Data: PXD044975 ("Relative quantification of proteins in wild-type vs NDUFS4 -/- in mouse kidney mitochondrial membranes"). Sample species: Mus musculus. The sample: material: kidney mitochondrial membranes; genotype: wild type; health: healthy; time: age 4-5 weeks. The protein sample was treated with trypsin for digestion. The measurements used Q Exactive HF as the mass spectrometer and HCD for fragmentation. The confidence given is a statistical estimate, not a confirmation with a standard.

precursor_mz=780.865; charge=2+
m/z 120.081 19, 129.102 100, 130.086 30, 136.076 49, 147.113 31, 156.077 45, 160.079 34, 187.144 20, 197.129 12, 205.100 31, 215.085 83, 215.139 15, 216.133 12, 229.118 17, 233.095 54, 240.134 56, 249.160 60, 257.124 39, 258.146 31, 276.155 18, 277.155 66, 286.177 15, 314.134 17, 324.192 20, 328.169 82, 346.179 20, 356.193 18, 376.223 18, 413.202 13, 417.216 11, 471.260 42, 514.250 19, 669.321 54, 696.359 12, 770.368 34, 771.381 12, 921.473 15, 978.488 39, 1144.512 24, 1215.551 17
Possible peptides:
1) MTIAGTTDTPTDVTH 99%
Molecular formula: C64H105N17O26S
Monoisotopic mass: 1559.7137 Da
Bonds covered: 8 of 14
Organism: Mus musculus
Neutral mass: 1559.715 Da
Peptide ends: one end was not made by the enzyme
Residues the ladder does not order: M1-T2, G5-D8, P10-D12
Labelled peaks: 156.077 (y1), 257.124 (y2), 356.193 (y3), 669.321 (y6), 770.368 (y7), 1144.512 (y11), 1215.551 (y12), 233.095 (b2), 346.179 (b3), 417.216 (b4), 215.085 (b2-H2O), 328.169 (b3-H2O), 205.100 (a2), 286.177 (internal TIA), 314.134 (internal DTP), 413.202 (internal PTDV), 514.250 (internal PTDVT)